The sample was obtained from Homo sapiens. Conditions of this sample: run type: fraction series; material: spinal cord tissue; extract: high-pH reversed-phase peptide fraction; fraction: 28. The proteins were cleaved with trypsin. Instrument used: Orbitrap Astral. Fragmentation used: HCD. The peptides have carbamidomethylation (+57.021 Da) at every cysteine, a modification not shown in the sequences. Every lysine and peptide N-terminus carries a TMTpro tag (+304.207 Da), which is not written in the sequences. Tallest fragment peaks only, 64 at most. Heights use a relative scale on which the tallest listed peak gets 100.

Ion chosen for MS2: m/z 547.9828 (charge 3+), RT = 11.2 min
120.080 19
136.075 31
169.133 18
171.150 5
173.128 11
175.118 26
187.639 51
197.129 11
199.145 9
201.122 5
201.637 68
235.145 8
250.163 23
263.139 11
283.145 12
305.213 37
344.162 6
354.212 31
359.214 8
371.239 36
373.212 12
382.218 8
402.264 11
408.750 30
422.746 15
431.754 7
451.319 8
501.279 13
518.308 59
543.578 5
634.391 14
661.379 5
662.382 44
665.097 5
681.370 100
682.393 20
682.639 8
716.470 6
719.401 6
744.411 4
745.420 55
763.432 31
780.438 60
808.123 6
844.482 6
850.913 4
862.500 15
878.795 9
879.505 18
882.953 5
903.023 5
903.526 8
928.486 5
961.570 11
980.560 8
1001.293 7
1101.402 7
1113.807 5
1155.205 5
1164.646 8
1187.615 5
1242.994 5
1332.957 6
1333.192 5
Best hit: PPYTVVYFPVR (confidence 0.99)
Chemical formula: C75[13C]7H121N15[15N]2O18
Explained intensity: 64%
Cleavages seen: 8 of 10
Protein: Glutathione S-transferase P (GSTP1, P09211)
Protein positions: 2-12
Taxon: Homo sapiens
Precursor neutral mass: 1640.927 Da
Order not fixed by the main ion series: P2-Y3, P9-V10
Fragment assignments:
  175.12 y1
  371.24 y3
  518.31 y4
  681.37 y5
  780.44 y6
  879.51 y7
  980.56 y8
  402.26 b1
  662.38 b3
  763.43 b4
  862.50 b5
  961.57 b6
  354.21 y3-NH3
  501.28 y4-NH3
  745.42 b4-H2O
  844.48 b5-H2O
  634.39 a3
  169.13 int PV-CO
  171.15 int VV-CO
  173.13 int TV-CO
  197.13 int PV
  199.15 int VV
  201.12 int TV
  235.15 int VY-CO
  263.14 int VY
  120.08 immonium F
  136.08 immonium Y
  305.21 cleaved tag